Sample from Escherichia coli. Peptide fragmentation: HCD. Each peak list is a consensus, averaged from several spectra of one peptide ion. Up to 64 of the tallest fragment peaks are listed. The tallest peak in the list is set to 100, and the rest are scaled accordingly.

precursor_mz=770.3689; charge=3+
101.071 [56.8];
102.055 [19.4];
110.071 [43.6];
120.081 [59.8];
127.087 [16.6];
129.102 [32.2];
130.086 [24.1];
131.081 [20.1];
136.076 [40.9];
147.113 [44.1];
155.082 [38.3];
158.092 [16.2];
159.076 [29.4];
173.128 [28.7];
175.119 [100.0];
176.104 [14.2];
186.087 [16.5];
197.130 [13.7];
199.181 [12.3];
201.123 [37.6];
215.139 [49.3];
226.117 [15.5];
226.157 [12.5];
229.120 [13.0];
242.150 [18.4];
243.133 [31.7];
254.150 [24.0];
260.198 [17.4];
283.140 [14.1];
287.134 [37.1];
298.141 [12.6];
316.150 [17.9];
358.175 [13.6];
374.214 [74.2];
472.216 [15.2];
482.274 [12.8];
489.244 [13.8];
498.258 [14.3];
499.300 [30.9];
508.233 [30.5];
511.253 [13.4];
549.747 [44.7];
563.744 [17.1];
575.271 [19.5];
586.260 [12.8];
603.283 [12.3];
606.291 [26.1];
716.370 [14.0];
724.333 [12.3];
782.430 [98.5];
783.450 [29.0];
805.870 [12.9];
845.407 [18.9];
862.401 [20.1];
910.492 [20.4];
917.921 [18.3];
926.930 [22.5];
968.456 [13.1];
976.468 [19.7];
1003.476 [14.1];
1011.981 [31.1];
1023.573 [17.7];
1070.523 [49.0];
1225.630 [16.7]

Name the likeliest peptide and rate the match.
TGQAVELFNQLPQELNDAQR plus a potassium ion in place of a proton (+37.956 Da), site not determined
Reliability: 0.99
Alternative assignments: nothing close

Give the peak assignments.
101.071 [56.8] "imm(Q)";
102.055 [19.4] "imm(E)";
110.071 [43.6] "unknown";
120.081 [59.8] "imm(F)";
127.087 [16.6] "unknown";
129.102 [32.2] "unknown";
130.086 [24.1] "unknown";
131.081 [20.1] "a2+";
136.076 [40.9] "unknown";
147.113 [44.1] "unknown";
155.082 [38.3] "unknown";
158.092 [16.2] "y1-NH3+";
159.076 [29.4] "b2+";
173.128 [28.7] "unknown";
175.119 [100.0] "y1+";
176.104 [14.2] "unknown";
186.087 [16.5] "unknown";
197.130 [13.7] "unknown";
199.181 [12.3] "unknown";
201.123 [37.6] "unknown";
215.139 [49.3] "unknown";
226.117 [15.5] "unknown";
226.157 [12.5] "unknown";
229.120 [13.0] "unknown";
242.150 [18.4] "unknown";
243.133 [31.7] "unknown";
254.150 [24.0] "unknown";
260.198 [17.4] "unknown";
283.140 [14.1] "unknown";
287.134 [37.1] "b3+";
298.141 [12.6] "unknown";
316.150 [17.9] "unknown";
358.175 [13.6] "b4+";
374.214 [74.2] "y3+";
472.216 [15.2] "y4-NH3+";
482.274 [12.8] "unknown";
489.244 [13.8] "y4+";
498.258 [14.3] "unknown";
499.300 [30.9] "unknown";
508.233 [30.5] "unknown";
511.253 [13.4] "unknown";
549.747 [44.7] "unknown";
563.744 [17.1] "unknown";
575.271 [19.5] "unknown";
586.260 [12.8] "y5-NH3+";
603.283 [12.3] "y5+";
606.291 [26.1] "unknown";
716.370 [14.0] "y6+";
724.333 [12.3] "unknown";
782.430 [98.5] "unknown";
783.450 [29.0] "unknown";
805.870 [12.9] "unknown";
845.407 [18.9] "y7+";
862.401 [20.1] "unknown";
910.492 [20.4] "unknown";
917.921 [18.3] "y15-H2O++";
926.930 [22.5] "y15++";
968.456 [13.1] "unknown";
976.468 [19.7] "y16++";
1003.476 [14.1] "y17-NH3++";
1011.981 [31.1] "y17++";
1023.573 [17.7] "unknown";
1070.523 [49.0] "y9+";
1225.630 [16.7] "unknown"

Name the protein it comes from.
Penicillin-binding protein activator LpoA (lpoA, P45464), residues 79 to 98.

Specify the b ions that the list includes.
b2, b3 and b4.